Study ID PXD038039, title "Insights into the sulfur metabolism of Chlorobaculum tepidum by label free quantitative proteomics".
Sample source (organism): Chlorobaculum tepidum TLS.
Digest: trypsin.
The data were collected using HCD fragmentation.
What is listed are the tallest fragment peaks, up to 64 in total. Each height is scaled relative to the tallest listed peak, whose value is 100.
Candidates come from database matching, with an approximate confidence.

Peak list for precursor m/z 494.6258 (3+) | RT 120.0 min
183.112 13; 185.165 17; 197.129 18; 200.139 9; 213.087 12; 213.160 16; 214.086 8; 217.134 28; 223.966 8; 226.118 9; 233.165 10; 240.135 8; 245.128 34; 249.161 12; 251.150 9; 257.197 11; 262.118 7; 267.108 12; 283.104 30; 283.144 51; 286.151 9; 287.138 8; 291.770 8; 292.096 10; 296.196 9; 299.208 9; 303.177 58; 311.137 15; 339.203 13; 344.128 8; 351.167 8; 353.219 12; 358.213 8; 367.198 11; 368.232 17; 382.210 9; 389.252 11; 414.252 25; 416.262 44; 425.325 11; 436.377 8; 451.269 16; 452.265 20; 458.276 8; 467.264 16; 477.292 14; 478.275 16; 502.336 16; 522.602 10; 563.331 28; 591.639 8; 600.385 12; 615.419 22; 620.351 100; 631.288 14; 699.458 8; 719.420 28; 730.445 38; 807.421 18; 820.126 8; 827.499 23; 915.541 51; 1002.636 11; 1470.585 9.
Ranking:
- YFKKPVVGFIAGR | 0.99
Mods: none | Formula: C73H112N18O15 | Theoretical neutral mass: 1480.8555 Da | Precursor mass error: +0.1 ppm | Bond coverage: 7 of 12 | Protein's organism: Chlorobaculum tepidum | Neutral mass: 1480.856 Da
Ion assignments: 283.144 [a2], 286.151 [y3-NH3], 296.196 [PVV internal], 303.177 [y3], 311.137 [b2], 353.219 [PVVG internal], 416.262 [y4], 451.269 [b8-H2O^2+], 458.276 [y9^2+], 563.331 [y5], 620.351 [y6], 719.420 [y7], 915.541 [y9]